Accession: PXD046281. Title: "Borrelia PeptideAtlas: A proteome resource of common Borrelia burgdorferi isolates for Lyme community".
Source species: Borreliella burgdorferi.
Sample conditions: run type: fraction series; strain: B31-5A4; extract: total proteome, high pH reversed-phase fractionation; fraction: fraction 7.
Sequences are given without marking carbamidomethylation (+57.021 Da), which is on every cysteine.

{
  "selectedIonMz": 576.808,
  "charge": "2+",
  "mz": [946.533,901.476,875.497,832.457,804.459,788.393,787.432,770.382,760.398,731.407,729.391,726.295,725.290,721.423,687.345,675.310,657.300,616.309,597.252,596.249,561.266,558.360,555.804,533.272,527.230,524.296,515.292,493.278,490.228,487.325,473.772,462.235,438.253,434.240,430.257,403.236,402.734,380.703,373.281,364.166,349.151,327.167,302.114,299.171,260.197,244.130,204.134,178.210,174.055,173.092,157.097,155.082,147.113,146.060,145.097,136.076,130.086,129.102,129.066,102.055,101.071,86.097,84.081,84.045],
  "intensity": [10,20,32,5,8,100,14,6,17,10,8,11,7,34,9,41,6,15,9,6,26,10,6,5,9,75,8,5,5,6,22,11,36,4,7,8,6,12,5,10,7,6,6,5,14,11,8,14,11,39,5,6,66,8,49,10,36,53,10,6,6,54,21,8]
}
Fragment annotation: immonium Q-NH3 (84.045) | immonium K-NH3 (84.081) | immonium L/I (86.097) | a1 (101.071) | y1-H2O (129.102) | y1-NH3 (130.086) | y1 (147.113) | b3 (299.171) | int. NFN(deam)L (490.228) | b6-H2O (657.300) | b6 (675.310) | a7 (760.398) | b7-H2O (770.382) | b7 (788.393)
Interpretation: QIGNFN(deam)LAFK
Posterior probability: 50%
Runners-up: QIGN(deam)FNLAFK, 35%
The fragments leave the site open.